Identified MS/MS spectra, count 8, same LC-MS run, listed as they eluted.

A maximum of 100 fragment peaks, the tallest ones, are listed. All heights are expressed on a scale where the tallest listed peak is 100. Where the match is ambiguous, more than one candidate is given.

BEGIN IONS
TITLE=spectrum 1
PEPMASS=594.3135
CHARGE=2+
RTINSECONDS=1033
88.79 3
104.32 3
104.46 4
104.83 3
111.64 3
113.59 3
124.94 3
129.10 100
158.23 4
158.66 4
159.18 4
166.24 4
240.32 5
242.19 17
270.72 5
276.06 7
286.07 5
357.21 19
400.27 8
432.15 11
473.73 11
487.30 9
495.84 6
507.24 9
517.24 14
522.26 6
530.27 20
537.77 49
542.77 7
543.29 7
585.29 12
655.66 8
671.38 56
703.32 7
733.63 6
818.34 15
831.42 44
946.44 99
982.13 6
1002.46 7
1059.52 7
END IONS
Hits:
1. LKDC[Carbamidomethyl]PSSPRK [99%]
Share of listed intensity explained: 70%; Source protein: Large ribosomal subunit protein uL22 (rplV, A0A0H5B632); Protein's organism: Prevotella intermedia
Ion assignments:
| m/z | ion |
|---|---|
| 129.10 | y1-H2O |
| 946.44 | y8 |
| 671.38 | y6 |
| 537.77 | y9^2+ |
| 831.42 | y7 |
| 357.21 | b3 |
| 242.19 | b2 |
| 517.24 | b4 |
| 473.73 | y8^2+ |
| 487.30 | y4 |
| 400.27 | y3 |
| 276.06 | internal DC[Carbamidomethyl] |

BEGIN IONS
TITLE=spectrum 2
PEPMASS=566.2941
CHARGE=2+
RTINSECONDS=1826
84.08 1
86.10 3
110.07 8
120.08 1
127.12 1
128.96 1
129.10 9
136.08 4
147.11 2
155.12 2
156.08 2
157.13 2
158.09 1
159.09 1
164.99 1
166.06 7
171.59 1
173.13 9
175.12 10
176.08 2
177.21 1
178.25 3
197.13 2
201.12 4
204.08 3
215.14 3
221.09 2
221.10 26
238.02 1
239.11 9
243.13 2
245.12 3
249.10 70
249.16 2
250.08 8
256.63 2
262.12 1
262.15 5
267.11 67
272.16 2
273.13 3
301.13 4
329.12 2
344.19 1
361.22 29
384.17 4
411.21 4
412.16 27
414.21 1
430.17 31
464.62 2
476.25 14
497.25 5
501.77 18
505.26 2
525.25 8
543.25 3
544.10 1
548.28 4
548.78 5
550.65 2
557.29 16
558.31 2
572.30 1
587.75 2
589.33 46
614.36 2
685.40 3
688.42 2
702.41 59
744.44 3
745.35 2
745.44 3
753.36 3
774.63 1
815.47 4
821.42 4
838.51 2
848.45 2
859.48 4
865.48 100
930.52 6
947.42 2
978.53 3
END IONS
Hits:
1. EHYILDVSR [99%]
Share of listed intensity explained: 76%
Ion assignments:
| m/z | ion |
|---|---|
| 865.48 | y7 |
| 249.10 | b2-H2O |
| 267.11 | b2 |
| 702.41 | y6 |
| 589.33 | y5 |
| 430.17 | b3 |
| 361.22 | y3 |
| 412.16 | b3-H2O |
| 501.77 | y8^2+ |
| 557.29 | p-H2O^2+ |
| 476.25 | y4 |
| 175.12 | y1 |
| 239.11 | a2 |
| 525.25 | b4-H2O |
| 110.07 | H immonium |
| 262.15 | y2 |
| 136.08 | Y immonium |
| 301.13 | internal HY |
| 245.12 | y2-NH3 |
| 273.13 | internal HY-CO |
| 543.25 | b4 |
| 86.10 | L/I immonium |
| 753.36 | b6-H2O |
| 505.26 | internal YILD |
| 848.45 | y7-NH3 |
| 344.19 | y3-NH3 |
| 572.30 | y5-NH3 |
| 414.21 | internal HYI |
| 158.09 | y1-NH3 |

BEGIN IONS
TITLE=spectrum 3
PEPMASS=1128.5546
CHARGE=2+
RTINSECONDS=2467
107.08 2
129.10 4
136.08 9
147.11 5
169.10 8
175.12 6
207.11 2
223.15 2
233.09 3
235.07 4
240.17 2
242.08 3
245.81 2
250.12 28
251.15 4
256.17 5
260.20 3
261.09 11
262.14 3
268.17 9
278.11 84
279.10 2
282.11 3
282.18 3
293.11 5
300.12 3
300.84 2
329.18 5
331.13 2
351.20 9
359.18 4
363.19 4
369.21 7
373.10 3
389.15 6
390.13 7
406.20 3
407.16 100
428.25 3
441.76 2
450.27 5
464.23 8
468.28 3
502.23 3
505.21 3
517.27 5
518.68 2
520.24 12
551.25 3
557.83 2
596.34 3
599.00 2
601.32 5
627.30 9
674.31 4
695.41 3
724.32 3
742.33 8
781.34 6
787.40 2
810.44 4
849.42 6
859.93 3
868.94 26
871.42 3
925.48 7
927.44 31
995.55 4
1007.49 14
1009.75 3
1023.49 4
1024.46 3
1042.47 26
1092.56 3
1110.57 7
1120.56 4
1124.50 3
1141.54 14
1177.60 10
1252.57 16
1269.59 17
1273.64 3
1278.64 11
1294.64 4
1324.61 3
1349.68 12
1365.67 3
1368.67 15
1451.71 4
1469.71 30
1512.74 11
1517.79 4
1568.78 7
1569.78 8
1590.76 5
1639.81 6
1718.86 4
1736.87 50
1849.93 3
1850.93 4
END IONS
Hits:
1. NYELPAVTVQVDGKDYTTDK [99%]
Share of listed intensity explained: 73%
Ion assignments:
| m/z | ion |
|---|---|
| 407.16 | b3 |
| 278.11 | b2 |
| 1736.87 | y16 |
| 927.44 | y8 |
| 1469.71 | y13 |
| 250.12 | a2 |
| 1042.47 | y9 |
| 868.94 | y16^2+ |
| 1269.59 | y11 |
| 1252.57 | y11-NH3 |
| 1368.67 | y12 |
| 1141.54 | y10 |
| 520.24 | b4 |
| 261.09 | b2-NH3 |
| 136.08 | Y immonium |
| 268.17 | internal PAV |
| 627.30 | y5 |
| 464.23 | y4 |
| 169.10 | internal PA |
| 1569.78 | y14 M+1 |
| 742.33 | y6 |
| 390.13 | b3-NH3 |
| 369.21 | internal PAVT |
| 925.48 | y17^2+ |
| 1568.78 | y14 |
| 1639.81 | y15 |
| 389.15 | b3-H2O |
| 147.11 | y1 |
| 293.11 | internal YE |
| 329.18 | internal TVQ |
| 1718.86 | y16-H2O |
| 129.10 | y1-H2O |
| 1451.71 | y13-H2O |
| 363.19 | y3 |
| 596.34 | internal PAVTVQ |
| 406.20 | internal YEL |
| 724.32 | y6-H2O |
| 859.93 | y16-H2O^2+ |
| 468.28 | internal PAVTV |
| 428.25 | internal VTVQ |
| 1124.50 | y10-NH3 |
| 871.42 | b8-NH3 |
| 262.14 | y2 |
| 282.18 | internal LPA |
| 1024.46 | y9-H2O |
| 502.23 | b4-H2O |
| 787.40 | b7 |

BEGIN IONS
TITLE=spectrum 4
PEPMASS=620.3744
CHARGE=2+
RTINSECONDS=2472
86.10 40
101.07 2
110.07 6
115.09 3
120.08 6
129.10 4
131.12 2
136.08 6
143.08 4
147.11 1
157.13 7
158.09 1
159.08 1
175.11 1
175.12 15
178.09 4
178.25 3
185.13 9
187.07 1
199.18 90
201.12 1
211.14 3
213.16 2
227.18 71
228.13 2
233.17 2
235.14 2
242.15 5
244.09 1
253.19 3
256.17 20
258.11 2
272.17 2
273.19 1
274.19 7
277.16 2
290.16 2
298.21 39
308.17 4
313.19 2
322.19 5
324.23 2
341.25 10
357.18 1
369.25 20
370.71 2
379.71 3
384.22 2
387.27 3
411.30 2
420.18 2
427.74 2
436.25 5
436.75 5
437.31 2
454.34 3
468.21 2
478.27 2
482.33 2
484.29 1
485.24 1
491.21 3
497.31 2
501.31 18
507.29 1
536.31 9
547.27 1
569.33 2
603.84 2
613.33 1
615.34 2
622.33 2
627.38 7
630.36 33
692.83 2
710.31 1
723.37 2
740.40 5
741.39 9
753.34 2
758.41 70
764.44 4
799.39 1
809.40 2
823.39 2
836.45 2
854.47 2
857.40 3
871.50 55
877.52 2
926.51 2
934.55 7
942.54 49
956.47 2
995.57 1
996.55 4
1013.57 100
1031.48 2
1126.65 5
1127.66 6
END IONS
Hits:
1. LLAALQENIVR [99%]
Share of listed intensity explained: 84%
Ion assignments:
| m/z | ion |
|---|---|
| 1013.57 | y9 |
| 199.18 | a2 |
| 227.18 | b2 |
| 758.41 | y6 |
| 871.50 | y7 |
| 942.54 | y8 |
| 86.10 | L/I immonium |
| 298.21 | b3 |
| 630.36 | y5 |
| 256.17 | internal LAA |
| 369.25 | b4 |
| 501.31 | y4 |
| 175.12 | y1 |
| 341.25 | a4 |
| 185.13 | internal LA |
| 741.39 | y6-NH3 |
| 274.19 | y2 |
| 157.13 | internal LA-CO |
| 1127.66 | y10 M+1 |
| 1126.65 | y10 |
| 242.15 | internal LQ |
| 740.40 | y6-H2O |
| 436.75 | y7^2+ M+1 |
| 436.25 | y7^2+ |
| 996.55 | y9-NH3 |
| 143.08 | internal AA |
| 387.27 | y3 |
| 379.71 | y6^2+ |
| 115.09 | internal AA-CO |
| 454.34 | a5 |
| 313.19 | internal ALQ |
| 482.33 | b5 |
| 854.47 | y7-NH3 |
| 228.13 | internal NI |
| 370.71 | y6-H2O^2+ |
| 101.07 | Q immonium |
| 384.22 | internal AALQ |
| 427.74 | y7-NH3^2+ |
| 258.11 | internal QE |
| 836.45 | b8-NH3 |
| 213.16 | internal IV |
| 613.33 | y5-NH3 |
| 485.24 | internal LQEN |
| 484.29 | y4-NH3 |
| 507.29 | y9^2+ |
| 158.09 | y1-NH3 |
| 357.18 | internal ENI |
| 244.09 | internal EN |
| 995.57 | y9-H2O |

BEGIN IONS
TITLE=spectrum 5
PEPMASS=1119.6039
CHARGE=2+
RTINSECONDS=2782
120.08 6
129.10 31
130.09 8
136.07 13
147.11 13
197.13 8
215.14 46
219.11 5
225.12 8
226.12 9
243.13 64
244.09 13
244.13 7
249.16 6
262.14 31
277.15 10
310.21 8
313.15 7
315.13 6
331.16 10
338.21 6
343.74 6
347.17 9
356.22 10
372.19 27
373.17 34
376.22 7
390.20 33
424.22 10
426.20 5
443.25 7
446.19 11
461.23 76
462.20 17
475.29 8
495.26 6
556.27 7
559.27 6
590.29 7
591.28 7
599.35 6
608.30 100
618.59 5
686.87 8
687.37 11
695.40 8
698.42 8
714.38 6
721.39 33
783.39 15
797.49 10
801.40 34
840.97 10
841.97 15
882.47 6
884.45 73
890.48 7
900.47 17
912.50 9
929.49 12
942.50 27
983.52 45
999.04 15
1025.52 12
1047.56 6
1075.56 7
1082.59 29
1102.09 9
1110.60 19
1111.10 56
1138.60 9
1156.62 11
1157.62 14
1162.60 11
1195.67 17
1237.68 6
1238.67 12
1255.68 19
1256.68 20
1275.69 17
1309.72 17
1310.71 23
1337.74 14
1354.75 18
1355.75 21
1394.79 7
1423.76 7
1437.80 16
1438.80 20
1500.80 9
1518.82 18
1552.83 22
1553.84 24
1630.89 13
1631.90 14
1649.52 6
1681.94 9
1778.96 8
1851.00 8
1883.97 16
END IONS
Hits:
1. ELISDKDKNLVVYIFAQDK [99%]
Share of listed intensity explained: 80%
Ion assignments:
| m/z | ion |
|---|---|
| 608.30 | y5 |
| 461.23 | y4 |
| 884.45 | y7 |
| 243.13 | b2 |
| 1111.10 | p-NH3^2+ |
| 215.14 | a2 |
| 983.52 | y8 |
| 801.40 | b7 |
| 373.17 | y3-NH3 |
| 721.39 | y6 |
| 390.20 | y3 |
| 129.10 | y1-H2O |
| 262.14 | y2 |
| 1082.59 | y9 |
| 372.19 | y3-H2O |
| 1553.84 | y13 M+1 |
| 1310.71 | y11 M+1 |
| 1552.83 | y13 |
| 1355.75 | b12 M+1 |
| 1256.68 | b11 M+1 |
| 1438.80 | y12 M+1 |
| 1255.68 | b11 |
| 1110.60 | p-H2O^2+ |
| 1354.75 | b12 |
| 1309.72 | y11 |
| 462.20 | internal FAQD |
| 1195.67 | y10 |
| 1437.80 | y12 |
| 783.39 | b7-H2O |
| 1337.74 | b12-NH3 |
| 1631.90 | b14 M+1 |
| 1157.62 | b10 M+1 |
| 147.11 | y1 |
| 244.09 | internal QD |
| 136.07 | Y immonium |
| 1630.89 | b14 |
| 929.49 | b8 |
| 1238.67 | b11-NH3 |
| 1025.52 | b9-H2O |
| 446.19 | internal SDKD |
| 1156.62 | b10 |
| 277.15 | internal YI |
| 356.22 | b3 |
| 840.97 | y14^2+ |
| 331.16 | internal SDK |
| 424.22 | internal YIF |
| 1500.80 | b13-NH3 |
| 347.17 | internal FAQ |
| 1138.60 | b10-H2O |
| 130.09 | y1-NH3 |
| 475.29 | internal LVVY |
| 225.12 | b2-H2O |
| 244.13 | y2-H2O |
| 313.15 | internal SDK-H2O |
| 443.25 | b4 |
| 590.29 | y5-H2O |
| 376.22 | internal VYI |
| 591.28 | y5-NH3 |
| 315.13 | internal AQD |
| 1237.68 | b11-H2O |
| 338.21 | b3-H2O |
| 249.16 | internal YI-CO |
| 495.26 | internal YIFA |
| 120.08 | F immonium |
| 219.11 | internal FA |

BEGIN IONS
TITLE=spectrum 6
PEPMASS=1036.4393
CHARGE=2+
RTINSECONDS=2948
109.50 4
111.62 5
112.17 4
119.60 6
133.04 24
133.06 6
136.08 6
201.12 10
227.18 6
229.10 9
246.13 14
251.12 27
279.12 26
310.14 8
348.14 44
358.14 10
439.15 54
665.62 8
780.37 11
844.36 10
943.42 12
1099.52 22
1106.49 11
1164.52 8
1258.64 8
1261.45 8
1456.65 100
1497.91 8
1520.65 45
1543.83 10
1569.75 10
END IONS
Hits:
1. MFC[Carbamidomethyl]IPMEGYVTYGGM[Oxidation]SGR [90%]
Share of listed intensity explained: 67%
Ion assignments:
| m/z | ion |
|---|---|
| 1456.65 | y14-CH4SO |
| 439.15 | b3 |
| 1520.65 | y14 |
| 251.12 | a2 |
| 279.12 | b2 |
| 133.04 | C(cam) immonium |
| 1099.52 | y11-CH4SO |
| 943.42 | y9 |
| 780.37 | y8-CH4SO |
| 1106.49 | y10 |
| 844.36 | y8 |
| 358.14 | internal PME |
| 136.08 | Y immonium |

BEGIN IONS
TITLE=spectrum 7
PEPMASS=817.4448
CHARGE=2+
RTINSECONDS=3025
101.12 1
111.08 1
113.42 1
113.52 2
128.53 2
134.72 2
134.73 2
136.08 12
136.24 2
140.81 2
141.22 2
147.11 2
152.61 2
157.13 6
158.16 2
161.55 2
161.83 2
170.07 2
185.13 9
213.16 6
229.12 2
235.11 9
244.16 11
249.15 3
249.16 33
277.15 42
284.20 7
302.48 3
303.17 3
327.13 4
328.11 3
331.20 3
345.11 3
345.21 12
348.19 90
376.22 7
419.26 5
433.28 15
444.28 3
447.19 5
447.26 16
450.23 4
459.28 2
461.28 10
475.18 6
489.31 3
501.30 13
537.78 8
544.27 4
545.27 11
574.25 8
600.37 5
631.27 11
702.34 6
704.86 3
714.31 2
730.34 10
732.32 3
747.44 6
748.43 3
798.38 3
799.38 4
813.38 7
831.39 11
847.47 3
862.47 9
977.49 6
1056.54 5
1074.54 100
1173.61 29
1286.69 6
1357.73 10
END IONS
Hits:
1. LYAIVPDDFVGVTPK [99%]
Share of listed intensity explained: 78%; Source protein: Na(+)-translocating NADH-quinone reductase subunit A (nqrA, A0A2M8TJM8); Protein's organism: Prevotella intermedia
Ion assignments:
| m/z | ion |
|---|---|
| 1074.54 | y10 |
| 348.19 | b3 |
| 277.15 | b2 |
| 249.16 | a2 |
| 1173.61 | y11 |
| 447.26 | internal YAIV |
| 433.28 | a4 |
| 501.30 | y5 |
| 136.08 | Y immonium |
| 345.21 | y3 |
| 244.16 | y2 |
| 631.27 | internal PDDFVG |
| 461.28 | b4 |
| 1357.73 | y13 |
| 862.47 | y8 |
| 185.13 | internal AI |
| 235.11 | internal YA |
| 537.78 | y10^2+ |
| 574.25 | internal PDDFV |
| 284.20 | internal AIV |
| 475.18 | internal PDDF |
| 747.44 | y7 |
| 157.13 | internal AI-CO |
| 977.49 | y9 |
| 213.16 | internal IV |
| 1286.69 | y12 |
| 600.37 | y6 |
| 1056.54 | y10-H2O |
| 328.11 | internal PDD |
| 444.28 | y4 |
| 147.11 | y1 |

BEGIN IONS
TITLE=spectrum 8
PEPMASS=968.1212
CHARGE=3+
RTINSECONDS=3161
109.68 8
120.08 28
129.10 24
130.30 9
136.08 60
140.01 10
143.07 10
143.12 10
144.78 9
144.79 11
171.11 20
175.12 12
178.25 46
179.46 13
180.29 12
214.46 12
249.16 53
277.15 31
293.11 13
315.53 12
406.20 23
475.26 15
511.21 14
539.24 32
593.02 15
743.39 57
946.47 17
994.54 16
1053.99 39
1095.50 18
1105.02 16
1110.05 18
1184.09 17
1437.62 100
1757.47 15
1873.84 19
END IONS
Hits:
1. LYEMFLGPVEASKPWDTNGIDGC[Carbamidomethyl]FR [90%]
Share of listed intensity explained: 46%; Source protein: Leucine--tRNA ligase (leuS, A0A2M8MBA4); Protein's organism: Prevotella intermedia
Ion assignments:
| m/z | ion |
|---|---|
| 1437.62 | y12 |
| 136.08 | Y immonium |
| 249.16 | a2 |
| 539.24 | y4 |
| 277.15 | b2 |
| 120.08 | F immonium |
| 406.20 | b3 |
| 171.11 | internal LG |
| 293.11 | internal YE |
| 175.12 | y1 |
| 143.12 | internal LG-CO |

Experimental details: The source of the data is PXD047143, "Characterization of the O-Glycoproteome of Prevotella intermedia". Sample origin: Prevotella intermedia ATCC 25611 = DSM 20706. Prevotella intermedia was fractionated into membrane, soluble, detergent-extracted inner membrane and outer membrane vesicle samples to characterise its O-glycoproteome. Some membrane and vesicle samples were partially deglycosylated with trifluoromethanesulfonic acid. Proteins were separated by SDS-PAGE into 12 gel segments, digested and analysed by LC-MS/MS. The protease here was trypsin. Instrument: Orbitrap Fusion Lumos.